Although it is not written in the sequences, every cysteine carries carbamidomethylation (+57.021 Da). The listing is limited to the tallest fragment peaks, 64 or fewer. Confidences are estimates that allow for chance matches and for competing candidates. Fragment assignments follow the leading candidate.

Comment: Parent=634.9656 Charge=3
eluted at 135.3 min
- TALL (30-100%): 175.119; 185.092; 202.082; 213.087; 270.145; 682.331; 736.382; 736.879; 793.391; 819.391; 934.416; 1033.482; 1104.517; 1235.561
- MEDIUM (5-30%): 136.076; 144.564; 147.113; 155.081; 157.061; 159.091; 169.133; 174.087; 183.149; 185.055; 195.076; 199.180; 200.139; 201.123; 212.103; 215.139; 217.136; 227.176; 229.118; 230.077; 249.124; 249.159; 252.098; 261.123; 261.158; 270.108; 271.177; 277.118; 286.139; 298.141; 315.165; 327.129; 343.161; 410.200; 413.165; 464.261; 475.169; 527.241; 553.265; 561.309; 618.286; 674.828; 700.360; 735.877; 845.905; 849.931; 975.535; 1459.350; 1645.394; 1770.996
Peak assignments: 175.12 (y1), 682.33 (y5), 819.39 (y6), 410.20 (y6(2+)), 934.42 (y7), 1033.48 (y8), 1104.52 (y9), 1235.56 (y10), 618.29 (y10(2+)), 674.83 (y11(2+)), 845.91 (y15(2+)), 213.09 (b2), 270.11 (b3), 327.13 (b4), 271.18 (y2-NH3), 195.08 (b2-H2O), 252.10 (b3-H2O), 185.09 (a2), 155.08 (int. PG), 199.18 (int. LL-CO), 201.12 (int. SI), 212.10 (int. PGG), 227.18 (int. LL), 229.12 (int. DL), 230.08 (int. GGD), 286.14 (int. GDL), 343.16 (int. GGDL)
Peptide candidates:
1. DPGGDLLMAVDHCFSIR (firm)
Elemental formula: C81H127N23O26S2 | Precursor mass error: -0.8 ppm | Backbone bonds with an ion: 11 of 16 | Taxon: Dicentrarchus labrax | Neutral mass: 1901.875 Da | Order taken from the database: D1-P2, D5-L6, C13-I16

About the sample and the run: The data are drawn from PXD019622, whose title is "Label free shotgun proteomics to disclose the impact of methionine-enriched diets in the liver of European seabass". Source species: Dicentrarchus labrax. Sample conditions: material: liver; time: 85 days of feeding. enzyme=trypsin. Data were collected on Q Exactive.